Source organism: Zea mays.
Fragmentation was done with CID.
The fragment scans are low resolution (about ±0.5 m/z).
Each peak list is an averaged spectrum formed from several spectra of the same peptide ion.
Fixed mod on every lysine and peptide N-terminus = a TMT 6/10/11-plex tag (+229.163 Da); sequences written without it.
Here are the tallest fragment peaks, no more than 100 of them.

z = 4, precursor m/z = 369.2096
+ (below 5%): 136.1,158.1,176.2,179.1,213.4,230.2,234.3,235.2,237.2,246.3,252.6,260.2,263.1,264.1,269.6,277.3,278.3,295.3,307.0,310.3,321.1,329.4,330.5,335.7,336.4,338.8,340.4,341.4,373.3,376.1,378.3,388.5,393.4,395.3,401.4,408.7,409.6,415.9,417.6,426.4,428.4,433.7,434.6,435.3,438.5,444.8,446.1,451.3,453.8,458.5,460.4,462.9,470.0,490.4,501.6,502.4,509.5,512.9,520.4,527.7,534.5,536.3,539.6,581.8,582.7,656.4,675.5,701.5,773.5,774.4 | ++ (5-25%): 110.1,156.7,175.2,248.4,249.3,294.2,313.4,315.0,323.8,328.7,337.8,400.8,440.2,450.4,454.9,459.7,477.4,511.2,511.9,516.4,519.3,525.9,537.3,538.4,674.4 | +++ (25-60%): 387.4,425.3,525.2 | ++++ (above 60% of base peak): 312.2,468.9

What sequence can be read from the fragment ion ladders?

The neutral mass of the precursor (m/z 369.2096, 4+) is 1472.809 Da.

In the y series, reading runs from the C-terminus and begins at water plus a proton (19.018):
y1 175.2: +156.2 = R
y2 312.2: +137.0 = H
y3 425.3: +113.1 = L/I
y4 538.4: +113.1 = L/I
y5 701.5: +163.1 = Y
From the final y ion to the whole peptide (MH+): 772.3 = perhaps K(+229.16) + W, after taking off the terminal +229.16 (order unknown)

From the N-terminus, the b series, with one proton (1.007) as its origin:
b1 393.4: +392.4 = Y with the terminal +229.16
b2 450.4: +57.0 = G
b3 537.3: +86.9 = S
b4 674.4: +137.1 = H
b5 773.5: +99.1 = V

The matched sequence, YGSHVYIIHR, has a theoretical mass of 1472.809 Da. Telling L from I takes more than these masses.

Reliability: 0.99
Peak labels: immonium H at 110.1; immonium Y at 136.1; y2(2+) at 156.7; y1 at 175.2; y2-H2O at 294.2; y2 at 312.2; b4(2+) at 337.8; b5(2+) at 387.4; b1 at 393.4; y6(2+) at 400.8; y3 at 425.3; y3 M+1 at 426.4; b2 at 450.4; b2 M+1 at 451.3; b6(2+) at 468.9; b3-H2O at 519.3; b7(2+) at 525.2; b3 at 537.3; y4 at 538.4; y4 M+1 at 539.6; b4 at 674.4; b4 M+1 at 675.5; y5 at 701.5; b5 at 773.5; b5 M+1 at 774.4